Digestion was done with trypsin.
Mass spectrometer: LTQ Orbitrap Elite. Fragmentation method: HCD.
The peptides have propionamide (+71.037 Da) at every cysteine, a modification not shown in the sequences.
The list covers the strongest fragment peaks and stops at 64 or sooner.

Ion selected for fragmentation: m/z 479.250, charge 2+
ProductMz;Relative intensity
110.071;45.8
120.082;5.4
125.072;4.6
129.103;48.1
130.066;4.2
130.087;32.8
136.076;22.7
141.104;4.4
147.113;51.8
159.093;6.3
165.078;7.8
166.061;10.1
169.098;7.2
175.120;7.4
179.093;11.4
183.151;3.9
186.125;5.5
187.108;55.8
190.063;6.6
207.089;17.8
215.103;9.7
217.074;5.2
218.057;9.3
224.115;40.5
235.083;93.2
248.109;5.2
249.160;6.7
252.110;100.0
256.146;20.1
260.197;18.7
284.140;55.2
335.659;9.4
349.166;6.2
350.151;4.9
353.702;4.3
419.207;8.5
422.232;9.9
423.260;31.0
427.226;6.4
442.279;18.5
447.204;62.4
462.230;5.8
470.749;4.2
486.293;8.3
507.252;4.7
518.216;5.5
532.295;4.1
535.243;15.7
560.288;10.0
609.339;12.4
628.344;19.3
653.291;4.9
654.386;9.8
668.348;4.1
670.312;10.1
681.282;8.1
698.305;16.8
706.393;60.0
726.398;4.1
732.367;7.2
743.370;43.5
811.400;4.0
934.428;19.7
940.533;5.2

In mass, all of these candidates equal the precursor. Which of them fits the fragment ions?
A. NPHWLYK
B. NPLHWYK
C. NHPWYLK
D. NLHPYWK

Which one? C, NHPWYLK. Matches among the b and y ions: 7 for A, 3 for B, 12 for C and 3 for D.

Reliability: very high
Ion assignments:
110.071: Imm-H
129.103: y1-H2O
130.087: y1-NH3
136.076: Imm-Y
147.113: y1
159.093: Imm-W
224.115: a2
235.083: b2-NH3
252.110: b2
256.146: int PW-CO
260.197: y2
284.140: int PW
349.166: b3
350.151: int WY
353.702: y5^2
422.232: y6^2
423.260: y3
447.204: int PWY
507.252: a4
518.216: b4-NH3
535.243: b4
560.288: int PWYL
609.339: y4
670.312: a5
681.282: b5-NH3
698.305: b5
706.393: y5
811.400: b6